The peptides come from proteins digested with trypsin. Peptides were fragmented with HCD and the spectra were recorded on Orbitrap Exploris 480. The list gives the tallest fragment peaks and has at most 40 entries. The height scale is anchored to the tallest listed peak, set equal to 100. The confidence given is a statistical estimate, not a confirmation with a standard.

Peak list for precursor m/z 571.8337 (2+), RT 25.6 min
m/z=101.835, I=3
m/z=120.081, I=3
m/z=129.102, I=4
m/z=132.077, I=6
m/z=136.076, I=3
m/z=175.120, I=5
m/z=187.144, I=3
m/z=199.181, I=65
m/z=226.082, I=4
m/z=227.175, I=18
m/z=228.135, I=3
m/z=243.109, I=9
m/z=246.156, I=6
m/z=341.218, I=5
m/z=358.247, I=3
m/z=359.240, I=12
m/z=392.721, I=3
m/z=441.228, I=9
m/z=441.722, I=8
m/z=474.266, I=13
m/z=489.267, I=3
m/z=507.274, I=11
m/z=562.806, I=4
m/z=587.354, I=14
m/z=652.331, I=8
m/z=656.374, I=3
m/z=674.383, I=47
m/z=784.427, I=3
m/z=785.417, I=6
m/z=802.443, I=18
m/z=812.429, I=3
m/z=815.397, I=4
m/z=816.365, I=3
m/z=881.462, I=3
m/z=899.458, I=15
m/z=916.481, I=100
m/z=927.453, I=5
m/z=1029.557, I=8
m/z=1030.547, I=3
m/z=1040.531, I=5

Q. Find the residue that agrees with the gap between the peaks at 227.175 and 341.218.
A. They sit 114.043 apart, and that matches asparagine (N) (residue mass 114.043).

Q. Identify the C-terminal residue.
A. The residue is arginine (R).

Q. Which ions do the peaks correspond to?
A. 175.120 is y1; 246.156 is y2; 359.240 is y3; 474.266 is y4; 587.354 is y5; 674.383 is y6; 802.443 is y7; 916.481 is y8; 1029.557 is y9; 227.175 is b2; 341.218 is b3; 784.427 is b7; 656.374 is y6-H2O; 785.417 is y7-NH3; 392.721 is y7-H2O²⁺; 899.458 is y8-NH3; 199.181 is a2; 228.135 is int IN; 243.109 is int NQ

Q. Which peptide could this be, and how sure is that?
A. LINQSLDLAR
ID confidence: 99%
Other possibilities: none found